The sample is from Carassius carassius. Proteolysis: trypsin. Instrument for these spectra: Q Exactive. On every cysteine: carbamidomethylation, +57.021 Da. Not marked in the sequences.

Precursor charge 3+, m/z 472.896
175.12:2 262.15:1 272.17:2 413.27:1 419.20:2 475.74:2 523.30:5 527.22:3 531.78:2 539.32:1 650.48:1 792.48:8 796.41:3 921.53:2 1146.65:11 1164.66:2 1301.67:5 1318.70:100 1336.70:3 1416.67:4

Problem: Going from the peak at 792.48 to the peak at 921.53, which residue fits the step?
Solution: That is a gap of 129.05, so it matches glutamate (E) (residue mass 129.04).

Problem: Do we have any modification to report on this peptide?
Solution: Yes. The peptide carries the following: phosphorylation on S3.

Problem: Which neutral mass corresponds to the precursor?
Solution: It is 1415.666 Da, since (m/z − 1.00728) × 3 gives that value.

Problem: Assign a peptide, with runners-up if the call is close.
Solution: GDS(+79.97)RELRPGPPR
Posterior probability: 0.99
Runners-up: n/a

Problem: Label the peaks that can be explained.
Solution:
y1 175.12
y5 2+ 262.15
y2 272.17
b9-H3PO4 2+ 475.74
y5 523.30
b5-H3PO4 527.22
y9 2+ 539.32
y7 792.48
b7-H3PO4 796.41
y8 921.53
y10-H3PO4 1146.65
precursor 1416.67